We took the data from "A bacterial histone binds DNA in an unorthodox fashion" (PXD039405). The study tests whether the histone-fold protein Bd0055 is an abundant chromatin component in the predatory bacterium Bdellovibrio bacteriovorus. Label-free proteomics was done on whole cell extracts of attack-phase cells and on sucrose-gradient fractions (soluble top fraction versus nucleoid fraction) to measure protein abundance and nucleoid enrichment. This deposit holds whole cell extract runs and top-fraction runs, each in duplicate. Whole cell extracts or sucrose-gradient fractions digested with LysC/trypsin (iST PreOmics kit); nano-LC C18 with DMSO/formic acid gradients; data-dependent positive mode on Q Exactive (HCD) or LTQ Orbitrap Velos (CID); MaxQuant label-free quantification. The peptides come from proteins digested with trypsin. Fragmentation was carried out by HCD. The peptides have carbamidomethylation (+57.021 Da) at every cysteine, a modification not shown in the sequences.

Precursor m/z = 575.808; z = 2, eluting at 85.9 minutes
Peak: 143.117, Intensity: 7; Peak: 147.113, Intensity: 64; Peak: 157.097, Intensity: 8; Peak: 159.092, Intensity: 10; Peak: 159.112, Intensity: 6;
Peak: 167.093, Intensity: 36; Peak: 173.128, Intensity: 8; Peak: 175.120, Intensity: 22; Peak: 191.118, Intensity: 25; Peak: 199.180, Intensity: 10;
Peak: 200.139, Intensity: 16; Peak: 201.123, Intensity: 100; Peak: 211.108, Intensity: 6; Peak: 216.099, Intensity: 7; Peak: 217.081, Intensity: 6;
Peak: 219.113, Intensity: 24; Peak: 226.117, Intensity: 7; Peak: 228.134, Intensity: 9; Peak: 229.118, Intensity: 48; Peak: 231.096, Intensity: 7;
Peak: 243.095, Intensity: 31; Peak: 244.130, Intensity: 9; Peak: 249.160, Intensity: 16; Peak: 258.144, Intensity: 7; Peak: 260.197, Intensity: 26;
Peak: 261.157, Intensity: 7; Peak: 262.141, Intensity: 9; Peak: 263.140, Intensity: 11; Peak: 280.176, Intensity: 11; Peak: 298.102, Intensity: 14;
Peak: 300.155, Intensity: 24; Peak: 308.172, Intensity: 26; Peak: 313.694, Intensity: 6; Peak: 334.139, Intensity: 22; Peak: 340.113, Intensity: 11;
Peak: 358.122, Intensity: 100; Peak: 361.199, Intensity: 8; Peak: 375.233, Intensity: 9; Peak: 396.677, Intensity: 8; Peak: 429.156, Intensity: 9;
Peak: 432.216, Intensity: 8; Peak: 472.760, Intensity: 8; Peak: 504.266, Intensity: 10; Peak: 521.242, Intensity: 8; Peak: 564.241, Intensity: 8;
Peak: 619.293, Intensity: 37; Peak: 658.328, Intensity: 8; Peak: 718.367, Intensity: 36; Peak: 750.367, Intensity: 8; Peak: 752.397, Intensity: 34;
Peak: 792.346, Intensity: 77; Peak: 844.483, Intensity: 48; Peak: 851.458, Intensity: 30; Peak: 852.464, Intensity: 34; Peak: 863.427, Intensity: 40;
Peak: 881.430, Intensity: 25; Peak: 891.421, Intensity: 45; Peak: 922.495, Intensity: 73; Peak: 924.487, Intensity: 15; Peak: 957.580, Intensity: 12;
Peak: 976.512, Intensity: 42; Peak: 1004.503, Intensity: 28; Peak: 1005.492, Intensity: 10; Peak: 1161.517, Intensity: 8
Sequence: DLAVEQNVIK with a sodium ion in place of a proton (+21.982 Da) (unlocalised) (prob. 90%)
Protein match: DNA-directed RNA polymerase subunit beta (rpoB, Q6MJ09); Location: 981-990; Organism: Bdellovibrio bacteriovorus; Precursor neutral mass: 1149.601 Da
Explained peaks: 147.11 y1+, 201.12 a2+, 211.11 b2-H2O+, 229.12 b2+, 260.20 y2+, 300.16 b3+, 752.40 y6+, 792.35 b7+, 851.46 y7+, 863.43 a8+, 891.42 b8+, 922.50 y8+, 976.51 a9+, 1004.50 b9+